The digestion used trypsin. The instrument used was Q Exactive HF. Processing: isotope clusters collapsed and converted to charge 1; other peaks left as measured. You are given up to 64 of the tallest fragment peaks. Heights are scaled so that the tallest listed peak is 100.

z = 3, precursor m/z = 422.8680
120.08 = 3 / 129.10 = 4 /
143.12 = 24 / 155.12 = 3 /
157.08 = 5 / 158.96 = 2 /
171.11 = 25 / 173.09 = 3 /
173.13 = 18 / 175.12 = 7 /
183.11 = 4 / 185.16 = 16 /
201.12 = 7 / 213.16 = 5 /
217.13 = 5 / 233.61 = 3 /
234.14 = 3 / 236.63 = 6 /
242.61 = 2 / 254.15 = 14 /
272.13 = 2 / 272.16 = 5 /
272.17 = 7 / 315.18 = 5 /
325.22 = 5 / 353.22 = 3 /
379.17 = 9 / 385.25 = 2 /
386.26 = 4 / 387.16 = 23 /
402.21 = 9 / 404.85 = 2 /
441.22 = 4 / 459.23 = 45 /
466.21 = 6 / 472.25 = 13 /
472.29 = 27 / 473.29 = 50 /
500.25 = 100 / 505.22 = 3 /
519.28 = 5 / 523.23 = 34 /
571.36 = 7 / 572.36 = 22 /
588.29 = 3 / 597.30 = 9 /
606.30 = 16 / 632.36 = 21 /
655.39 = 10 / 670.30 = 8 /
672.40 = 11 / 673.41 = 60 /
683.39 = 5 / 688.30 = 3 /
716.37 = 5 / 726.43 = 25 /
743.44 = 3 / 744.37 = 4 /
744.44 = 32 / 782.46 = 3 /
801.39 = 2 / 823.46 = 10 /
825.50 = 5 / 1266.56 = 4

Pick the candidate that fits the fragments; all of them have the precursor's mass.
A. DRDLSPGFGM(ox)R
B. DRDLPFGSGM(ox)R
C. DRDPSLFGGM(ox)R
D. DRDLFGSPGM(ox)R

Final answer: B, DRDLPFGSGM(ox)R.

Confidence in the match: secure
Ion assignments: 175.12 -> y1 | 379.17 -> y3 | 466.21 -> y4 | 233.61 -> y4^2 | 523.23 -> y5 | 670.30 -> y6 | 272.13 -> b2 | 387.16 -> b3 | 500.25 -> b4 | 597.30 -> b5 | 744.37 -> b6 | 801.39 -> b7 | 315.18 -> y3-CH4SO | 402.21 -> y4-CH4SO | 459.23 -> y5-CH4SO | 505.22 -> y5-H2O | 606.30 -> y6-CH4SO | 472.25 -> a4 | 716.37 -> a6 | 120.08 -> Imm-F